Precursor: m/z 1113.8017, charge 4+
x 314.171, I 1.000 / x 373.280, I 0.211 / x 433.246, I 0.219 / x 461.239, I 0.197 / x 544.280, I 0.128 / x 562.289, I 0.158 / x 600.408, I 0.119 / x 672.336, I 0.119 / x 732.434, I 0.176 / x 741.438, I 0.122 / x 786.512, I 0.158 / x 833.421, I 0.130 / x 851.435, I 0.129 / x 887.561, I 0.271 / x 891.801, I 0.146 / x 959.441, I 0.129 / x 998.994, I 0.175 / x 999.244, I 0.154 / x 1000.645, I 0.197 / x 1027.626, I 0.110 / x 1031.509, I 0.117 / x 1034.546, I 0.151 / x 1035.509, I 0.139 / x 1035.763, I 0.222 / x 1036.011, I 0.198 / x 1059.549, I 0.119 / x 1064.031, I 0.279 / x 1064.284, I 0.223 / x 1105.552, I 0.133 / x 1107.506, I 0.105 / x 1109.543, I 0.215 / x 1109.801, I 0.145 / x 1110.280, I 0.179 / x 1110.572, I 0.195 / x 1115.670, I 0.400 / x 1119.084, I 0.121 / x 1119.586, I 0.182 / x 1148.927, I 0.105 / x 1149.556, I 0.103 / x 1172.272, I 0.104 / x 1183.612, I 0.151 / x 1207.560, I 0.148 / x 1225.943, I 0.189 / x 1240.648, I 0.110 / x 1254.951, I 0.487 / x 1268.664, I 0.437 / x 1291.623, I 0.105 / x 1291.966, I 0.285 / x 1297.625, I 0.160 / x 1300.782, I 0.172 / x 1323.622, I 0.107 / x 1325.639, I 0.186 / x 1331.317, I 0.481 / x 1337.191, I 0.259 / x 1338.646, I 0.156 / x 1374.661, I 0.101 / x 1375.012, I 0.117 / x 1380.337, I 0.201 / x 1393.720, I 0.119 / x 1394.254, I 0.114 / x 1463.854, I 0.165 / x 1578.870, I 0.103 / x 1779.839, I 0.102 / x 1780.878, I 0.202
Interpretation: AELFTQSC[+58.0055]ADLDKWLHGLESQIQSDDYGKDLTSVNILLK (near certain, 99%)
PTMs: carboxymethylation on C8; Formula: C196H307N49O67S; Calculated mass: 4451.1843 Da; Precursor mass error: -1.5 ppm; Intensity explained: 67%; Bond coverage: 20 of 38; Measured neutral mass: 4451.178 Da
Matched peaks:
- 373.28: y(3)+
- 600.41: y(5)+
- 786.51: y(7)+
- 887.56: y(8)+
- 1000.65: y(9)+
- 1115.67: y(10)+
- 1300.78: y(12)+
- 1463.85: y(13)+
- 732.43: y(13)++
- 1578.87: y(14)+
- 1119.08: y(20)++
- 1183.61: y(21)++
- 1268.66: y(23)++
- 1337.19: y(24)++
- 891.80: y(24)+++
- 1393.72: y(25)++
- 1172.27: y(31)+++
- 1225.94: y(32)+++
- 1254.95: y(33)+++
- 1297.63: y(34)+++
- 1331.32: y(35)+++
- 1380.34: y(36)+++
- 1035.51: y(36)++++
- 314.17: b(3)+
- 461.24: b(4)+
- 562.29: b(5)+
- 1779.84: b(15)+
- 1110.57: y(20)-NH3++
- 544.28: b(5)-H2O+
- 672.34: b(6)-H2O+
- 1207.56: b(21)-NH3++
- 433.25: a(4)+
- 1109.54: precursor-NH3++++
- 1035.76: y(36)++++ isotope
- 1036.01: y(36)++++ 2nd isotope
- 1109.80: precursor-NH3++++ isotope
- 1119.59: y(20)++ isotope

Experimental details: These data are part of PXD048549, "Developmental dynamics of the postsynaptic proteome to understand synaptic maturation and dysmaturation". Organisms in this study: Callithrix jacchus and Mus musculus. Experimental condition: health: normal; time: adult; extract: postsynaptic density fraction. Cleaved with trypsin. The peptide ions were fragmented by HCD; the mass spectrometer was Q Exactive HF-X.